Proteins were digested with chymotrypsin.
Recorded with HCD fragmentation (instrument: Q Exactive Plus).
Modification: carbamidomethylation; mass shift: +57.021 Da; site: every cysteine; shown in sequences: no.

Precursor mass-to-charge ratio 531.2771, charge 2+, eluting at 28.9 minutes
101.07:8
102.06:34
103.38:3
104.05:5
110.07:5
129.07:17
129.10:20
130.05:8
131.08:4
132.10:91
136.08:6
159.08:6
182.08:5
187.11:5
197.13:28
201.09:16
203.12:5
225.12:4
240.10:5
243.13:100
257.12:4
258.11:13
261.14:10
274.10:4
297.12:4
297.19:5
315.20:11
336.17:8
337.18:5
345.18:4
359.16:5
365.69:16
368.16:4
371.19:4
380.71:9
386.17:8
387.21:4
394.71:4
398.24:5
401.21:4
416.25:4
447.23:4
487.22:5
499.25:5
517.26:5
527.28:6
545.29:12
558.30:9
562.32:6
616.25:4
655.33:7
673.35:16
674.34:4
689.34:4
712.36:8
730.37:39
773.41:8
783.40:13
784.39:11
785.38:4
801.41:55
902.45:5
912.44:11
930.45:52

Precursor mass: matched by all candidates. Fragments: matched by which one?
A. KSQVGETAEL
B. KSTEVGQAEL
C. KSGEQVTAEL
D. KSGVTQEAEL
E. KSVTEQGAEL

Choice E, KSVTEQGAEL.

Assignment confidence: confident, 99%
What each peak is: 101.07 = immonium Q, 102.06 = immonium E, 129.07 = int GA, 132.10 = y1, 187.11 = int SV, 201.09 = int AE, 240.10 = int EQ-H2O, 243.13 = y2-H2O, 257.12 = int QGA, 258.11 = int EQ, 261.14 = y2, 297.19 = b3-H2O, 315.20 = b3, 337.18 = b6^2+, 359.16 = int TEQ, 365.69 = b7^2+, 371.19 = y4-H2O, 386.17 = int EQGA, 398.24 = b4-H2O, 401.21 = b8^2+, 416.25 = b4, 499.25 = y5-H2O, 517.26 = y5, 527.28 = b5-H2O, 545.29 = b5, 673.35 = b6, 712.36 = b7-H2O, 730.37 = b7, 773.41 = a8, 783.40 = b8-H2O, 801.41 = b8, 902.45 = a9, 912.44 = b9-H2O, 930.45 = b9